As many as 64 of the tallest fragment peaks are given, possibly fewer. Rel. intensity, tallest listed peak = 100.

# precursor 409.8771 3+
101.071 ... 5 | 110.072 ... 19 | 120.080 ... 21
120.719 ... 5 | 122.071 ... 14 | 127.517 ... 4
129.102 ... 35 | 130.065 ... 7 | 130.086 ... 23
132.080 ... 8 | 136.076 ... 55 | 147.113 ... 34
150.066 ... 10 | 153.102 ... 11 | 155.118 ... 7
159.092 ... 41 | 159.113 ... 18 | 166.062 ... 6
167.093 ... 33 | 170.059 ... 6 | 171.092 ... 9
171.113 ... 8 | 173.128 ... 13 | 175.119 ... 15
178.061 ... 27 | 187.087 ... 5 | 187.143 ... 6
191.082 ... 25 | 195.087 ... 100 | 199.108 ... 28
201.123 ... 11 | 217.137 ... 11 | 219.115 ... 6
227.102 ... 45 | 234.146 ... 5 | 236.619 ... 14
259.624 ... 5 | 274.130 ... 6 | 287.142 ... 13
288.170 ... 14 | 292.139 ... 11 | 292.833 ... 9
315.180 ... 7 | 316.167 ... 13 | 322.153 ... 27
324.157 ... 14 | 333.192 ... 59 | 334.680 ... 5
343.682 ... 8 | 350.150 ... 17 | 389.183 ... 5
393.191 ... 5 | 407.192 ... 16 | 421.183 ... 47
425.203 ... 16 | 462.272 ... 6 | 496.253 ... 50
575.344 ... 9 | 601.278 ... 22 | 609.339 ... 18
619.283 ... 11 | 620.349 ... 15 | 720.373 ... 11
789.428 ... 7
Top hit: GHPEPTIYWK
Match probability: 99%
Modified residues: none
Molecular formula: C59H82N14O15
Calculated mass: 1226.6084 Da
Precursor mass error: +0.9 ppm
Share of listed intensity explained: 66%
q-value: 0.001
What each peak is:
| m/z | ion |
|---|---|
| 110.072 | imm H |
| 129.102 | y1-H2O |
| 130.086 | y1-NH3 |
| 136.076 | imm Y |
| 147.113 | y1 |
| 159.092 | imm W |
| 167.093 | a2 |
| 171.113 | internal PT-CO |
| 195.087 | b2 |
| 199.108 | internal PT |
| 227.102 | internal PE |
| 259.624 | b5++ |
| 274.130 | b3-H2O |
| 292.139 | b3 |
| 315.180 | y2-H2O |
| 316.167 | y2-NH3 |
| 322.153 | internal YW-CO |
| 324.157 | internal PEP |
| 333.192 | y2 |
| 350.150 | internal YW |
| 421.183 | b4 |
| 425.203 | internal PEPT |
| 496.253 | y3 |
| 601.278 | b6-H2O |
| 609.339 | y4 |
| 619.283 | b6 |
| 789.428 | y6-H2O |

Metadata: The study covers Mus musculus and Rattus norvegicus. Protease: trypsin.